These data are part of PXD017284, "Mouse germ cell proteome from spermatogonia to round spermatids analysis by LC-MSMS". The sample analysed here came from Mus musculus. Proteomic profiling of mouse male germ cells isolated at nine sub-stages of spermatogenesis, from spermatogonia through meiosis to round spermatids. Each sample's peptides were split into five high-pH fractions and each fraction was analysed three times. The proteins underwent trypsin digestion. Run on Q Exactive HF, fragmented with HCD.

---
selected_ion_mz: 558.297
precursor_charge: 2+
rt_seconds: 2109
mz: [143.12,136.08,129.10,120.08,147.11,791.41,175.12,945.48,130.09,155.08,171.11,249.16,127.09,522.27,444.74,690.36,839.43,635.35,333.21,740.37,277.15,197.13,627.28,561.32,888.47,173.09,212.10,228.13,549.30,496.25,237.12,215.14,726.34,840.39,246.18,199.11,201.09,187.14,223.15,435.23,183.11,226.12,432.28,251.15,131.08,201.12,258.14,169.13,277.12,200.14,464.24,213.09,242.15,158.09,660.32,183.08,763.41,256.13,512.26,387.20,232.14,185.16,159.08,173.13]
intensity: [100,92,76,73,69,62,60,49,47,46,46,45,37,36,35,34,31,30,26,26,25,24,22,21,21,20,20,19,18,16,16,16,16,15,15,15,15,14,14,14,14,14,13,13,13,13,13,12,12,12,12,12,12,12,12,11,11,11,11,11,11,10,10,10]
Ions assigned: 147.11 is y1 +K | 246.18 is y2 +V | 333.21 is y3 +S | 432.28 is y4 +V | 561.32 is y5 +E | 690.36 is y6 +E | 791.41 is y7 +T | 888.47 is y8 +P | 444.74 is y8^2 | 945.48 is y9 +G | 171.11 is b2 +GL | 228.13 is b3 +G | 129.10 is y1-H2O | 130.09 is y1-NH3 | 387.20 is y7-H2O^2 | 464.24 is y9-H2O^2 | 143.12 is a2 | 200.14 is a3 | 549.30 is parent-H2O^2 | 256.13 is internal GPT
Candidate peptides: {"GLGPTEEVSVK": 0.99}
Molecular formula: C48H82N12O18 | Calculated mass: 1114.5870 Da | Share of listed intensity explained: 42% | Backbone bonds with an ion: 9 of 10 | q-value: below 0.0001 | Protein: Rap guanine nucleotide exchange factor (GEF) 6 (Rapgef6, Q5NCJ1) | Position in protein: 1219-1229 | Taxon: Mus musculus